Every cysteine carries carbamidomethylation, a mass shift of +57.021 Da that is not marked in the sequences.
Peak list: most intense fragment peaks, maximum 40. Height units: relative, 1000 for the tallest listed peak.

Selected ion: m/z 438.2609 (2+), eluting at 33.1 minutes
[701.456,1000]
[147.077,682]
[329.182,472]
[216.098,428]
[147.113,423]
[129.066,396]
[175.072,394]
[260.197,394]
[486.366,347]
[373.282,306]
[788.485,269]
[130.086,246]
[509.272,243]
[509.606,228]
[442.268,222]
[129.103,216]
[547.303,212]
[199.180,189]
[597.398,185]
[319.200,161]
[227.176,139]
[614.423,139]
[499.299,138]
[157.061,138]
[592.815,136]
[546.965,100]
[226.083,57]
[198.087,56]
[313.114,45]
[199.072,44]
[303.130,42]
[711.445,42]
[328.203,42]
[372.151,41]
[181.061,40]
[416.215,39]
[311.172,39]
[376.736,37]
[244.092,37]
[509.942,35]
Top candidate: SSSQILLK
Confidence: moderate, 70%
Other possibilities: SSSQIILK, very weak, 30%
I/L variants: identical fragment masses.
Observed mass: 874.507 Da
Marked peaks (top candidate): 147.113 -> y1; 260.197 -> y2; 373.282 -> y3; 486.366 -> y4; 614.423 -> y5; 701.456 -> y6; 788.485 -> y7; 175.072 -> b2; 129.103 -> y1-H2O; 130.086 -> y1-NH3; 597.398 -> y5-NH3; 157.061 -> b2-H2O; 244.092 -> b3-H2O; 372.151 -> b4-H2O; 147.077 -> a2; 198.087 -> internal SQ-H2O; 199.180 -> internal IL-CO; 216.098 -> internal SQ; 227.176 -> internal IL; 303.130 -> internal SSQ; 311.172 -> internal SQI-H2O; 329.182 -> internal SQI; 416.215 -> internal SSQI; 442.268 -> internal SQIL

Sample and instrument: Material from Homo sapiens was analysed. Fragmented by HCD.